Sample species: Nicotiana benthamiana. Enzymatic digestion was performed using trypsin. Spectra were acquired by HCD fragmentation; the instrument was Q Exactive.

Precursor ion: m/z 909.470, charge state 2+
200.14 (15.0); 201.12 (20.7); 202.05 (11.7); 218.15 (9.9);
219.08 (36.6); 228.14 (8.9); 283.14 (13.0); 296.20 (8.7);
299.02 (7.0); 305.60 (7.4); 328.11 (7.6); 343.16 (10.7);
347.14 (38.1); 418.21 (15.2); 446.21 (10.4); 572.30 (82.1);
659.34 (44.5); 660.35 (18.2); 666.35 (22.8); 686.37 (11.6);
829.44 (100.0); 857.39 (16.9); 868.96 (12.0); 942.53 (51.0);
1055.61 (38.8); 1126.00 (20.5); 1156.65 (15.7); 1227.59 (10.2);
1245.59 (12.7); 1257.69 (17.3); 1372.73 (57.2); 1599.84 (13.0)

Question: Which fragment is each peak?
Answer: 218.15 [y2], 572.30 [y5], 659.34 [y6], 829.44 [y8], 942.53 [y9], 1055.61 [y10], 1156.65 [y11], 1257.69 [y12], 1372.73 [y13], 1599.84 [y15], 219.08 [b2], 347.14 [b3], 446.21 [b4], 200.14 [y2-H2O], 201.12 [y2-NH3], 283.14 [b3-CH4SO], 418.21 [a4], 343.16 [int QVD]

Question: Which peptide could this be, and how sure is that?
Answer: AM[Oxidation]QVDTTLIGLSPQEAK (99%)

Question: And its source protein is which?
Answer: Glucose-1-phosphate adenylyltransferase (LOC104215019, A0A1U7VDM6, Nicotiana sylvestris), residues 285 to 301.

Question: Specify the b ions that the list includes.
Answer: b2, b3 and b4.

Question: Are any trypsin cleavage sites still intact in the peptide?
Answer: None present.